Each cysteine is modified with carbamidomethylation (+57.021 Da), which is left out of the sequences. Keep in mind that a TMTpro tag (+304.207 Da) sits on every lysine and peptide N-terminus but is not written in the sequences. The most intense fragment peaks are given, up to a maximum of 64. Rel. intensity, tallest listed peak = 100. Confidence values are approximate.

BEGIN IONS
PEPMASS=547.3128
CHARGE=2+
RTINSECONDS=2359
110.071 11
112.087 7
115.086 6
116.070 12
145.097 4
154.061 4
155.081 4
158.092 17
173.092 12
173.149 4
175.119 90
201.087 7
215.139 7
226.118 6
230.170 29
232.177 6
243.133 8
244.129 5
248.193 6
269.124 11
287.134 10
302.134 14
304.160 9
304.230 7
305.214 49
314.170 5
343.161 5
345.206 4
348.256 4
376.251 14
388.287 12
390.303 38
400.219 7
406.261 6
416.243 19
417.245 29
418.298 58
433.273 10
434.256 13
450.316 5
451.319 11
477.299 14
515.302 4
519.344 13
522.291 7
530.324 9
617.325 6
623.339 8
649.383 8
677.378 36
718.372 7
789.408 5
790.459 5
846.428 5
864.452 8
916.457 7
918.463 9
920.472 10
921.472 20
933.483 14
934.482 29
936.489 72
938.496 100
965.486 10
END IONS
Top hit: ATAELER
Confidence in the match: probable
PTMs: only the fixed ones; Calculated mass: 1092.6100 Da; Cleavages seen: 5 of 6; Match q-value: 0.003; Source protein: Pleckstrin homology domain containing, family A member 5 (Plekha5, E9Q6H8); Residues: 814-820; Species: Mus musculus; Measured neutral mass: 1092.611 Da
Labelled peaks: imm R-NH3 112.087 | y1-NH3 158.092 | y1 175.119 | y2-NH3 287.134 | int. TAE 302.134 | y2 304.160 | tag ion 305.214 | int. AEL 314.170 | a1 348.256 | b1 376.251 | y3-NH3 400.219 | y3 417.245 | b2 477.299 | b3-H2O 530.324 | y5 617.325 | a4 649.383 | b4 677.378 | y6 718.372 | b5 790.459

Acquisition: Biological source: Mus musculus. Sample details: material: chondrocytes; extract: total protein (unenriched); fraction: 01. Proteins were proteolysed with trypsin. Analysis was carried out on Orbitrap Fusion Lumos.